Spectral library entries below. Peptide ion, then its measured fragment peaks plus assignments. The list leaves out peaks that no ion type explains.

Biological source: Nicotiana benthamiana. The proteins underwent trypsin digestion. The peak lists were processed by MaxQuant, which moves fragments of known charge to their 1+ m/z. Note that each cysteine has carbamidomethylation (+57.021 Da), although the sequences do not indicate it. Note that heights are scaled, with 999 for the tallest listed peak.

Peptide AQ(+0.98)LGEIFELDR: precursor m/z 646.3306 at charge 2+
{102.055, 90} = E immonium
{120.081, 53} = F immonium
{143.118, 18} = int(LG-CO)
{171.113, 70} = int(LG)
{173.092, 320} = a2
{175.119, 147} = y1
{187.071, 48} = int(GE)
{201.087, 555} = b2
{215.139, 37} = int(Q(+0.98)L-CO)
{243.134, 27} = int(Q(+0.98)L)
{290.146, 47} = y2
{300.155, 175} = int(Q(+0.98)LG)
{314.171, 65} = b3
{371.192, 51} = b4
{403.230, 87} = y3
{413.240, 19} = int(LGEI)
{472.239, 24} = a5
{500.234, 53} = b5
{532.272, 144} = y4
{679.340, 625} = y5
{792.424, 474} = y6
{903.456, 21} = y7-H2O
{921.467, 216} = y7
{960.471, 42} = y8-H2O
{978.488, 999} = y8
{1091.572, 513} = y9
{1202.604, 21} = y10-H2O
Confidence in the match: very high, 98%